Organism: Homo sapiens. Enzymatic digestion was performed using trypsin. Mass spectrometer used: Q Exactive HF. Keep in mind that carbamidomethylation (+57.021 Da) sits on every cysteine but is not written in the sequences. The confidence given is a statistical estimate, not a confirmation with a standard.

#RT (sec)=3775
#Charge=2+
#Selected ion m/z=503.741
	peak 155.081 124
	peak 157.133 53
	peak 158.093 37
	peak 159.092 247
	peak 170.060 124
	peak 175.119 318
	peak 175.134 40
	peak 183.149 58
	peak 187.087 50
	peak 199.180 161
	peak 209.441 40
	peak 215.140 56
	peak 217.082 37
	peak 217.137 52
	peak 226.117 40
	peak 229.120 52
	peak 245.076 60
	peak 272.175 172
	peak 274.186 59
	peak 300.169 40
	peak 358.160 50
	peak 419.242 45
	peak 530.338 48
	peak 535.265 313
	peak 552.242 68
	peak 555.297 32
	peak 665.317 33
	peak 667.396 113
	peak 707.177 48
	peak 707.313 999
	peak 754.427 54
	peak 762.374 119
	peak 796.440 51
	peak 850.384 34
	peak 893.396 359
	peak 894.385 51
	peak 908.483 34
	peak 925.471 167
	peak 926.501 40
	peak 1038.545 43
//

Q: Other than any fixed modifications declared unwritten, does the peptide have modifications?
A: No, there is none to report.

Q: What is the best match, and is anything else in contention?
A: IWGDCTVR
Confidence in the match: 0.99

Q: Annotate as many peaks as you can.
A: 707.313 (y6+) | 893.396 (y7+) | 175.119 (y1+) | 535.265 (y4+) | 159.092 (Imm-W) | 272.175 (a2+) | 274.186 (y2+) | 300.169 (b2+) | 158.093 (y1-NH3+)

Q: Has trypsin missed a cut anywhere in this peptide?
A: No, none.